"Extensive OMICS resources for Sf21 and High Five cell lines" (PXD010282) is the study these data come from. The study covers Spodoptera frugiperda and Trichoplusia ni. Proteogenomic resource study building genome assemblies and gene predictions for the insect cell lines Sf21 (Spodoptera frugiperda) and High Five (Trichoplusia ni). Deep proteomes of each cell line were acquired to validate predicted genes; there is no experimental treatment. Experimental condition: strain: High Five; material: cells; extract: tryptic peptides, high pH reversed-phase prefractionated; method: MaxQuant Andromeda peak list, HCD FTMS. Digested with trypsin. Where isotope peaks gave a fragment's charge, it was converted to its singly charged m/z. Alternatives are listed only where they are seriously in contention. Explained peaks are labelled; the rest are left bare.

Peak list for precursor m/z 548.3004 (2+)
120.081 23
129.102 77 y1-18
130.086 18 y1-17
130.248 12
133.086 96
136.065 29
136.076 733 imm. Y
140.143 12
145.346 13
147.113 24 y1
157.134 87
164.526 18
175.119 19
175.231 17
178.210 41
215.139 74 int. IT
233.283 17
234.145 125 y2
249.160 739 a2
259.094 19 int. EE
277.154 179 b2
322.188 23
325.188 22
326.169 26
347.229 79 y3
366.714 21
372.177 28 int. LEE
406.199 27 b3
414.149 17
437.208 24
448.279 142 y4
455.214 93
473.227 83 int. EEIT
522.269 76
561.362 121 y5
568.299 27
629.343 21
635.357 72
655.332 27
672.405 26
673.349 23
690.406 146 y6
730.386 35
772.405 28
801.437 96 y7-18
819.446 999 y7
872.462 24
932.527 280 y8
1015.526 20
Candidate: YLEEITLSK, 99%
Theoretical neutral mass: 1094.5859 Da | Error: +0.3 ppm | Share of listed intensity explained: 80% | Source protein: Spatacsin (LOC113505959, A0A7E5WUY5) | Protein positions: 701-709 | Neutral mass: 1094.586 Da | Residues whose order the peaks leave open: none